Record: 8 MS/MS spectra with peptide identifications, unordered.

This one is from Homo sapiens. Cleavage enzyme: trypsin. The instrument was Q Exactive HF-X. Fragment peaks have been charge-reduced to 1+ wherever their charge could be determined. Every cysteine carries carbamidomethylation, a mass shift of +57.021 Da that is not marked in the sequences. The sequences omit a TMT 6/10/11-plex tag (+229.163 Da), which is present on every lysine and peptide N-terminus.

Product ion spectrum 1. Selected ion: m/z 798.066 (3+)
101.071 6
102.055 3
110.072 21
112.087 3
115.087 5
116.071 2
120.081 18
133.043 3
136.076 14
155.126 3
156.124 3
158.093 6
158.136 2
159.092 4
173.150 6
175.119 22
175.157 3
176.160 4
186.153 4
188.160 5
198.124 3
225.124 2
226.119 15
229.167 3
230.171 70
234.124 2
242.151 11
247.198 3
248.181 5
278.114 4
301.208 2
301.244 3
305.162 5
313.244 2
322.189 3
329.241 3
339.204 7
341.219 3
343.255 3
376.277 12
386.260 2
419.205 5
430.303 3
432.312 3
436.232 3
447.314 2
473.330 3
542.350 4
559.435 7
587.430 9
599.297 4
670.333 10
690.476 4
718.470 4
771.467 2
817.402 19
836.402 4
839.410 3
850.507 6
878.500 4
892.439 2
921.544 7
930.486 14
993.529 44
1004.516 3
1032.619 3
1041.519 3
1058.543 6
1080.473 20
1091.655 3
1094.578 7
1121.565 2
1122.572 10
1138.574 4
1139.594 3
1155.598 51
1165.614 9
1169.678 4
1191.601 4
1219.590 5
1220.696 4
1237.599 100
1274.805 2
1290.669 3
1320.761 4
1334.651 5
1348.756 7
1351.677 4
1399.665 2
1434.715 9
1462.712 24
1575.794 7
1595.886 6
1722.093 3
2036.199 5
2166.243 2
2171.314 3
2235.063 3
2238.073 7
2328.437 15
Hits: {"KMCDEDPQLFAYNFR": "near certain, 99%"}
Mods: only the fixed ones
Calculated monoisotopic mass: 2391.1757 Da
Protein's organism: Homo sapiens
Identified fragments: {"1237.599": "b6", "230.171": "cleaved tag", "1155.598": "y9", "993.529": "b4", "1462.712": "b8", "175.119": "y1", "817.402": "y6", "120.081": "F immonium", "226.119": "int(PQ)", "136.076": "Y immonium", "930.486": "y7", "242.151": "int(QL)", "1122.572": "b5", "670.333": "y5", "1434.715": "a8", "587.430": "b1", "1094.578": "a5", "559.435": "a1", "1575.794": "b9", "339.204": "int(PQL)", "101.071": "Q immonium", "850.507": "a3", "1058.543": "y8", "158.093": "y1-NH3", "419.205": "y3-NH3", "1334.651": "b7", "1219.590": "b6-H2O", "305.162": "y2-NH3", "1138.574": "y9-NH3", "690.476": "a2", "599.297": "y4", "878.500": "b3", "278.114": "int(YN)", "718.470": "b2", "322.189": "y2", "436.232": "y3", "1041.519": "y8-NH3", "112.087": "R-NH3 immonium", "198.124": "int(PQ-CO)", "133.043": "C(cam) immonium", "102.055": "E immonium", "1399.665": "y11"}

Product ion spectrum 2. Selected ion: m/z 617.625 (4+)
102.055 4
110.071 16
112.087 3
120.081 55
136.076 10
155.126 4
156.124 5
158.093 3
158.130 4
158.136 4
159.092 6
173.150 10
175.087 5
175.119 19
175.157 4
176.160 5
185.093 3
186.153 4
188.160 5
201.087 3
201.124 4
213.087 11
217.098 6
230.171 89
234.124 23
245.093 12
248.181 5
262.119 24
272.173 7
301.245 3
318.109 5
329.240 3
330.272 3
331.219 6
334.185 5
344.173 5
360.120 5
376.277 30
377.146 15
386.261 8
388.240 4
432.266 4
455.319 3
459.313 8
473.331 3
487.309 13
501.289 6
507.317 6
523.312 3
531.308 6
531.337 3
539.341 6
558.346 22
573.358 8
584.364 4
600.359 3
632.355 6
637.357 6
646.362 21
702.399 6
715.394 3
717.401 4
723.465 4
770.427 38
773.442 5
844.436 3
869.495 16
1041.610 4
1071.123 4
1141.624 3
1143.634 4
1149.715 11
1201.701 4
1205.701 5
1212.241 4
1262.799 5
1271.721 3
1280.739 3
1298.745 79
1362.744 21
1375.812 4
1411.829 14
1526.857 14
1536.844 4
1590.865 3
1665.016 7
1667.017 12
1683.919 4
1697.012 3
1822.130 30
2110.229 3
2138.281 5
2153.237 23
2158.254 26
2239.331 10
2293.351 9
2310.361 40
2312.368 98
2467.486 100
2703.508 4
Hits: {"TTVDAMKLGVKEMK": "very likely, 90%"}
Mods: only the fixed ones
Calculated monoisotopic mass: 2466.4725 Da
Protein's organism: Homo sapiens
Identified fragments: {"2467.486": "p", "230.171": "cleaved tag", "1822.130": "y10", "376.277": "y1", "646.362": "b4", "1149.715": "y6", "331.219": "b1", "507.317": "y2", "1205.701": "b7", "1262.799": "y7", "584.364": "y9+++", "1375.812": "b9", "717.401": "b5", "102.055": "E immonium", "432.266": "b2", "531.337": "b3"}

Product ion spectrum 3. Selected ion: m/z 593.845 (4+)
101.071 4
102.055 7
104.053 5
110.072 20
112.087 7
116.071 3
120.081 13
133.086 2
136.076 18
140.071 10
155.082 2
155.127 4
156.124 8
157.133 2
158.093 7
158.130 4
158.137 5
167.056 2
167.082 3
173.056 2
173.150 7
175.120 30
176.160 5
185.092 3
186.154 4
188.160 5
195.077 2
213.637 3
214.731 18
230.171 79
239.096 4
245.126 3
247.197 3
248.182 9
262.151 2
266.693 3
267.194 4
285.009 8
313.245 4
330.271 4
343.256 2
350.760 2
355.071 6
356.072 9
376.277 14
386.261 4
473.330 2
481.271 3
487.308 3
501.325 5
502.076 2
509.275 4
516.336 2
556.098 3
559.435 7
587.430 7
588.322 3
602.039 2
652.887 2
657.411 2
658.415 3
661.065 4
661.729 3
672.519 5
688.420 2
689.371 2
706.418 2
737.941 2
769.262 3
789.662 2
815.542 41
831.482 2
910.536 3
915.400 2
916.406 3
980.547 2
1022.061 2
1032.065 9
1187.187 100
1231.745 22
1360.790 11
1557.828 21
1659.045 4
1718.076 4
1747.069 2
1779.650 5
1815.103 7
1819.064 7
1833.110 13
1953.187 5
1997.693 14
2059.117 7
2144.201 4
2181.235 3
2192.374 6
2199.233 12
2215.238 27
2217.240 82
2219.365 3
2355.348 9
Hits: {"KLDVSVKSNSSFMSR": "near certain, 99%"}
Mods: only the fixed ones
Calculated monoisotopic mass: 2371.3502 Da
Protein's organism: Homo sapiens
Identified fragments: {"230.171": "cleaved tag", "815.542": "b3", "175.120": "y1", "1557.828": "y12", "1833.110": "b11", "120.081": "F immonium", "559.435": "a1", "1815.103": "b11-H2O", "112.087": "R-NH3 immonium", "158.093": "y1-NH3", "587.430": "b1", "672.519": "a2", "104.053": "M immonium", "501.325": "b5++", "1659.045": "b9", "245.126": "y2-NH3", "2181.235": "b14-NH3", "350.760": "b2++", "915.400": "y8", "262.151": "y2"}

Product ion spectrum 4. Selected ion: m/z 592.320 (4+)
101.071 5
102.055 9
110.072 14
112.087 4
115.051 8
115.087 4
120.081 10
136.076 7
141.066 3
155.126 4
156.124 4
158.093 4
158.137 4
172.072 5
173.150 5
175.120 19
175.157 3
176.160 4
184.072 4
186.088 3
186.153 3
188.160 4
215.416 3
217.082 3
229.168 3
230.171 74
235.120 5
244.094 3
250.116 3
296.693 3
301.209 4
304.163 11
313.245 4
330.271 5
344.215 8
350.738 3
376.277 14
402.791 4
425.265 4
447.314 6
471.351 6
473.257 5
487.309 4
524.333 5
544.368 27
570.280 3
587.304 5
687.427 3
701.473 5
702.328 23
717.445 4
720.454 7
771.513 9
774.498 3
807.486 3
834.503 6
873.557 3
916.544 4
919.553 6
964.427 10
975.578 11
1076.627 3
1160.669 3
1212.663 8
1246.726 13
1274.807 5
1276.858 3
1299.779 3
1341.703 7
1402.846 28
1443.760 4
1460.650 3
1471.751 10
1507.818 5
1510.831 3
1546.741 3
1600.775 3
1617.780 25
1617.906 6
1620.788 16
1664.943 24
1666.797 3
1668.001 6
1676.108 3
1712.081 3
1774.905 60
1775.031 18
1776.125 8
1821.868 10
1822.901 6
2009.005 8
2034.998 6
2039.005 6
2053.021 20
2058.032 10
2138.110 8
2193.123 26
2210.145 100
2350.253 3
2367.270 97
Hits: {"NENDFDEKSERPAK": "near certain, 99%"}
Mods: only the fixed ones
Calculated monoisotopic mass: 2365.2482 Da
Protein's organism: Homo sapiens
Identified fragments: {"230.171": "cleaved tag", "1402.846": "y8", "544.368": "y3", "1664.943": "y10", "702.328": "b4", "376.277": "y1", "964.427": "b6", "120.081": "F immonium", "102.055": "E immonium", "344.215": "b1", "447.314": "y2", "1822.901": "b11", "473.257": "b2", "587.304": "b3", "112.087": "R-NH3 immonium", "916.544": "y6", "570.280": "b3-NH3", "1666.797": "b10", "350.738": "y4++"}

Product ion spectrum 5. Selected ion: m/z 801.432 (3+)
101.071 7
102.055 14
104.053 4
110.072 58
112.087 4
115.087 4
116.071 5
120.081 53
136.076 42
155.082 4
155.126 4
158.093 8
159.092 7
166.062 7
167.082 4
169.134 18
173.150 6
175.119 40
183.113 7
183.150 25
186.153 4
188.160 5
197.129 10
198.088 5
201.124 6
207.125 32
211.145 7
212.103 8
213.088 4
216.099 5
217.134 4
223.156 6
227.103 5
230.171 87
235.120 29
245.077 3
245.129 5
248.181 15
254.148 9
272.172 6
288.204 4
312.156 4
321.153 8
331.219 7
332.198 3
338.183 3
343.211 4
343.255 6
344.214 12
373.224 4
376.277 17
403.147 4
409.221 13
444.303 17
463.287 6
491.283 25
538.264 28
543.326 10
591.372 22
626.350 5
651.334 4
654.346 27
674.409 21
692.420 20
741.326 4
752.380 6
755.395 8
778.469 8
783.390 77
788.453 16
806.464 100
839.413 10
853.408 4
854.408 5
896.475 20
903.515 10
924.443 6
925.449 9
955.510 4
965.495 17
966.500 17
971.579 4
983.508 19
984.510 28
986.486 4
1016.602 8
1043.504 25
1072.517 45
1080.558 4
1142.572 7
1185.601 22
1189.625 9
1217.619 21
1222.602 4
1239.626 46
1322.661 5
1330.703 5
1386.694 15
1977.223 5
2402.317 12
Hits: {"TLFTNPIFPVGFSTGHNAPR": "near certain, 99%"}
Mods: only the fixed ones
Calculated monoisotopic mass: 2401.2746 Da
Protein's organism: Homo sapiens
Identified fragments: {"806.464": "b5", "230.171": "cleaved tag", "110.072": "H immonium", "120.081": "F immonium", "1239.626": "y12", "175.119": "y1", "1043.504": "y10", "591.372": "b3", "674.409": "b4-H2O", "692.420": "b4", "444.303": "b2", "788.453": "b5-H2O", "1386.694": "y13", "903.515": "b6", "839.413": "y8", "254.148": "int(PVG)", "1016.602": "b7", "778.469": "a5", "158.093": "y1-NH3", "1142.572": "y11", "331.219": "b1", "272.172": "y2", "752.380": "y7", "651.334": "y6", "1222.602": "y12-NH3", "986.486": "y9", "343.211": "y3", "112.087": "R-NH3 immonium"}

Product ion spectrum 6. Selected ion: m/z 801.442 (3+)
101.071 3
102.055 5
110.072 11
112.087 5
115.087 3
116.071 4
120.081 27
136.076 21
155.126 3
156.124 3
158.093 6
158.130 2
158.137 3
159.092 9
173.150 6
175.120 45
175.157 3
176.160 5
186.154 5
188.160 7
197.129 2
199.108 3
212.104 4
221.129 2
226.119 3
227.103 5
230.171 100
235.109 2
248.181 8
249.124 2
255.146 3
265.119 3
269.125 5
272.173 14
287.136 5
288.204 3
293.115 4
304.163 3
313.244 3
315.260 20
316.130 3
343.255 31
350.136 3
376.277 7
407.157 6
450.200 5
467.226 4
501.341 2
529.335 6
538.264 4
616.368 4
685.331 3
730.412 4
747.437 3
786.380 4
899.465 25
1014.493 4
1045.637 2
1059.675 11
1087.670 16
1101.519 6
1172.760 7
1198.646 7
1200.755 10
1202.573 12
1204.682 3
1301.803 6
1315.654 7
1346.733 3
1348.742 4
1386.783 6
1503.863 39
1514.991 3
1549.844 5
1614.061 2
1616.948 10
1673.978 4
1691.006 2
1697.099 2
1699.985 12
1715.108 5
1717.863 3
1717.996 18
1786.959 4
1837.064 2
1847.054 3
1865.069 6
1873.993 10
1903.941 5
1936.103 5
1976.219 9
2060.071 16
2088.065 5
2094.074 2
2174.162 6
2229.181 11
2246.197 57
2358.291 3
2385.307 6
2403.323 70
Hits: {"LWSNKLTSDLTFAYER": "near certain, 99%"}
Mods: only the fixed ones
Calculated monoisotopic mass: 2401.3047 Da
Protein's organism: Homo sapiens
Identified fragments: {"230.171": "cleaved tag", "175.120": "y1", "1503.863": "b9", "343.255": "b1", "120.081": "F immonium", "899.465": "y7", "136.076": "Y immonium", "315.260": "a1", "1717.996": "b11", "1087.670": "b5", "2060.071": "y15", "1699.985": "b11-H2O", "1202.573": "y10", "1059.675": "a5", "1616.948": "b10", "1200.755": "b6", "1873.993": "y14", "159.092": "W immonium", "1172.760": "a6", "1315.654": "y11", "1101.519": "y9", "1301.803": "b7", "1865.069": "b12", "529.335": "b2", "158.093": "y1-NH3", "450.200": "y3-NH3", "1936.103": "b13", "112.087": "R-NH3 immonium", "102.055": "E immonium", "287.136": "y2-NH3", "730.412": "b4", "616.368": "b3", "1014.493": "y8", "786.380": "y6", "538.264": "y4", "293.115": "int(YE)", "1786.959": "y13", "467.226": "y3", "1847.054": "b12-H2O", "685.331": "y5", "265.119": "int(YE-CO)", "304.163": "y2", "501.341": "a2", "235.109": "int(AY)", "1837.064": "a12", "221.129": "int(TF-CO)", "249.124": "int(TF)"}

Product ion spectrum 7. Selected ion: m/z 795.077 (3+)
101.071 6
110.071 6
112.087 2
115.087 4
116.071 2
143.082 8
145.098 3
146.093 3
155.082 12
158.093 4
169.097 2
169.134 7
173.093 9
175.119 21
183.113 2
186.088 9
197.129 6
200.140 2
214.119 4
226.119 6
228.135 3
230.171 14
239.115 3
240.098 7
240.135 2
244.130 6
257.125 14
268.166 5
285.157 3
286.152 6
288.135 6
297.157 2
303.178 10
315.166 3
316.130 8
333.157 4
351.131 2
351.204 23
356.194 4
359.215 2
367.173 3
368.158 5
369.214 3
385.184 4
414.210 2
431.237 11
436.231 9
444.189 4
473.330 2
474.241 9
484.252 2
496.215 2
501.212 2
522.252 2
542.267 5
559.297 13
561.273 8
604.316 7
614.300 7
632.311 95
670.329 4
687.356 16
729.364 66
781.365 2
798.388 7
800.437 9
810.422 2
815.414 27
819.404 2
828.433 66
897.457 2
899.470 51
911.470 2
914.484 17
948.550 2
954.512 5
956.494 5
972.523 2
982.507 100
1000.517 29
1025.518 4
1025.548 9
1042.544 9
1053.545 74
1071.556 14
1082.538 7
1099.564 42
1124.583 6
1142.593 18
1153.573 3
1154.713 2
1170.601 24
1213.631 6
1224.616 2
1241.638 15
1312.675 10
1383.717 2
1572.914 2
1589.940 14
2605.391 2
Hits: {"EDSAPVATAAAAGQVQQQQQR": "near certain, 99%"}
Mods: only the fixed ones
Calculated monoisotopic mass: 2382.2091 Da
Protein's organism: Homo sapiens
Identified fragments: {"982.507": "b8-H2O", "632.311": "b4", "1053.545": "b9-H2O", "828.433": "b6", "729.364": "b5", "899.470": "b7", "1099.564": "y9", "1000.517": "b8", "815.414": "y6", "1170.601": "y10", "175.119": "y1", "1142.593": "b10", "914.484": "y7", "687.356": "y5", "1241.638": "y11", "257.125": "int(QQ)", "1071.556": "b9", "230.171": "cleaved tag", "559.297": "y4", "155.082": "int(AT-H2O)", "431.237": "y3", "1312.675": "y12", "303.178": "y2", "474.241": "b2", "800.437": "a6", "186.088": "int(GQ)", "1042.544": "y8", "173.093": "int(AT)", "561.273": "b3", "143.082": "int(AA)", "1082.538": "y9-NH3", "604.316": "a4", "169.134": "int(PV-CO)", "614.300": "b4-H2O", "798.388": "y6-NH3", "244.130": "int(ATA)", "101.071": "Q immonium", "197.129": "int(PV)", "1124.583": "b10-H2O", "286.152": "y2-NH3", "1213.631": "b11", "226.119": "int(ATA-H2O)", "268.166": "int(APV)", "542.267": "y4-NH3", "385.184": "int(QQQ)", "670.329": "y5-NH3", "356.194": "int(QVQ)", "214.119": "int(AAA)", "1025.518": "y8-NH3", "115.087": "int(AA-CO)", "158.093": "y1-NH3", "1153.573": "y10-NH3", "285.157": "int(GQV)", "228.135": "int(QV)", "315.166": "int(ATAA)", "145.098": "int(AT-CO)", "369.214": "int(PVAT)", "414.210": "y3-NH3", "359.215": "b1", "169.097": "int(AP)", "897.457": "y7-NH3", "112.087": "R-NH3 immonium", "972.523": "a8", "1383.717": "y13", "810.422": "b6-H2O", "200.140": "int(QV-CO)", "484.252": "int(QVQQ)", "1224.616": "y11-NH3"}

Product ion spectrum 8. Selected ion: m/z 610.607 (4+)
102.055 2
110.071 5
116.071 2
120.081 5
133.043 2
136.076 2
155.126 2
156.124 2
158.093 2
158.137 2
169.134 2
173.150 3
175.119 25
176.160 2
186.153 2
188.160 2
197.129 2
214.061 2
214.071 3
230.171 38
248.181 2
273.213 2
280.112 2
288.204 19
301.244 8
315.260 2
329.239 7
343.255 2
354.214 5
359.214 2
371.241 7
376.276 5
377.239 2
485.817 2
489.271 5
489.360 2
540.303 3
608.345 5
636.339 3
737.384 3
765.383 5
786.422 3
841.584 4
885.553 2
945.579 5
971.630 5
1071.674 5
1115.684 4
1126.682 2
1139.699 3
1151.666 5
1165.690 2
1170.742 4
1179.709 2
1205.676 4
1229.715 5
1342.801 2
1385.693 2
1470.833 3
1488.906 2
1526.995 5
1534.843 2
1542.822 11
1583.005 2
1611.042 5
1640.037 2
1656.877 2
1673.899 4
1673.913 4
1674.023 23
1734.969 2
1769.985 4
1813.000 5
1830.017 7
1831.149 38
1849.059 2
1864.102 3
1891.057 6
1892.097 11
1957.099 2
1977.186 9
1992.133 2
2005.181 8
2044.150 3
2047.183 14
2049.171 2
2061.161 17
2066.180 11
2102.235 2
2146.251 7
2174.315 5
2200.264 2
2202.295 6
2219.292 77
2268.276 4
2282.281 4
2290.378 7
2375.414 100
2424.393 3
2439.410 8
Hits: {"VCFEM[Oxidation]KVTEKIPVR": "very likely, 90%"}
Mods: oxidation on M5
Calculated monoisotopic mass: 2438.3998 Da
Protein's organism: Homo sapiens
Identified fragments: {"230.171": "cleaved tag", "175.119": "y1", "2047.183": "y13-CH4SO", "1892.097": "b10-CH4SO", "2005.181": "b11-CH4SO", "2439.410": "p", "301.244": "a1", "329.239": "b1", "371.241": "y3", "120.081": "F immonium", "1611.042": "y10-CH4SO", "765.383": "b4", "608.345": "a3", "489.271": "b2", "354.214": "y3-NH3", "1071.674": "y7", "1205.676": "b6-CH4SO", "841.584": "y5", "1170.742": "y8", "636.339": "b3", "737.384": "a4", "2102.235": "b12-CH4SO", "158.093": "y1-NH3", "485.817": "y6++", "133.043": "C(cam) immonium", "1534.843": "b9-CH4SO", "102.055": "E immonium"}